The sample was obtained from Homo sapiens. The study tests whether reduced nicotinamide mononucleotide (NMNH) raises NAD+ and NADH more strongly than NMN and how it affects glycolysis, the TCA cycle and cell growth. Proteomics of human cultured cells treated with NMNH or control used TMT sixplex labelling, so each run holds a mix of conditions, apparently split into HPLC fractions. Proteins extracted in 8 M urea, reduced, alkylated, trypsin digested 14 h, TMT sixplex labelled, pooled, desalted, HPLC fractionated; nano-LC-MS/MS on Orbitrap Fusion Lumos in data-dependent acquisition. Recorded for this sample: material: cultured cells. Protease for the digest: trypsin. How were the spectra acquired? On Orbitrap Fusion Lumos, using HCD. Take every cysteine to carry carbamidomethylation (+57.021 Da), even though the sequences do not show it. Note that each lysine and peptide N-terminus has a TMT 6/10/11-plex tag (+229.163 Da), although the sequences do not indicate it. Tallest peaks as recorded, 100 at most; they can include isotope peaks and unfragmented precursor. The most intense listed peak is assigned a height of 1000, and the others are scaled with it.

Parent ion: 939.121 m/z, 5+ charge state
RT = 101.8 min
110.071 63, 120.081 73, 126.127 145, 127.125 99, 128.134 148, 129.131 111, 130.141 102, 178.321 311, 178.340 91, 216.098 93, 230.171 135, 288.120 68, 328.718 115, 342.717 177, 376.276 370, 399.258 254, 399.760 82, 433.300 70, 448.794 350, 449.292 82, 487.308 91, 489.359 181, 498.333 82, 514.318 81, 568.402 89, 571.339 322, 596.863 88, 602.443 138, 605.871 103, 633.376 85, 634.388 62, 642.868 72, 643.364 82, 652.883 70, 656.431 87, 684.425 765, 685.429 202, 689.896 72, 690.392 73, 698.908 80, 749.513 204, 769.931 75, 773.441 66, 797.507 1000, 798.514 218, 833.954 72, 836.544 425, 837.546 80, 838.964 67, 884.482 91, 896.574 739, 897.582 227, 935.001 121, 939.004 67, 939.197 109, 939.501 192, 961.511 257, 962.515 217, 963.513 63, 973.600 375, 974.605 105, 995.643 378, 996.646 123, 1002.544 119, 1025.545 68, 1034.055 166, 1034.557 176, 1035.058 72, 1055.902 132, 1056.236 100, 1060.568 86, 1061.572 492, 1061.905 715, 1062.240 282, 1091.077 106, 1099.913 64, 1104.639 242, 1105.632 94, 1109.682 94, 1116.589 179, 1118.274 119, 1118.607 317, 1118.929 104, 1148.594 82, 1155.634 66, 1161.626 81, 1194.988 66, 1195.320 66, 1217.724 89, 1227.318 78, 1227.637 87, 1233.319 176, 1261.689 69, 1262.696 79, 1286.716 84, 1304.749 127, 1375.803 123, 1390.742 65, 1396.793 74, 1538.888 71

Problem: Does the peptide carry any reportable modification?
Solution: No.

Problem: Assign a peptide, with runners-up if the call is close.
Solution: GVQGIIVVNTEGIPIKSTMDNPTTTQYASLMHSFILK
Probability: 0.99

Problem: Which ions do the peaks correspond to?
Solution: [(110.071, "imm(H)"), (120.081, "imm(F)"), (126.127, "reporter"), (127.125, "reporter"), (128.134, "reporter"), (129.131, "reporter"), (130.141, "reporter"), (216.098, "int(NT)"), (230.171, "tag ion"), (288.120, "int(TEG)"), (376.276, "y1"), (487.308, "y6(2+)"), (489.359, "y2"), (514.318, "b3"), (568.402, "int(PIK)"), (571.339, "b4"), (602.443, "y3"), (652.883, "y9(2+)"), (656.431, "a5"), (684.425, "b5"), (685.429, "b5+i"), (749.513, "y4"), (769.931, "y11(2+)"), (797.507, "b6"), (798.514, "b6+i"), (833.954, "y12(2+)"), (836.544, "y5"), (837.546, "y5+i"), (884.482, "y13(2+)"), (896.574, "b7"), (897.582, "b7+i"), (935.001, "y14(2+)"), (973.600, "y6"), (974.605, "y6+i"), (995.643, "b8"), (996.646, "b8+i"), (1025.545, "y16-NH3(2+)"), (1034.055, "y16(2+)"), (1034.557, "y16(2+)+i"), (1035.058, "y16(2+)+2i"), (1061.572, "y24(3+)"), (1061.905, "y24(3+)+i"), (1062.240, "y24(3+)+2i"), (1091.077, "y17(2+)"), (1104.639, "y7"), (1109.682, "b9"), (1118.274, "y26(3+)"), (1118.607, "y26(3+)+i"), (1148.594, "y18(2+)"), (1217.724, "y8"), (1304.749, "y9"), (1375.803, "y10"), (1396.793, "b12")]

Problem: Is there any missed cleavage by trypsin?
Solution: 1, after K16.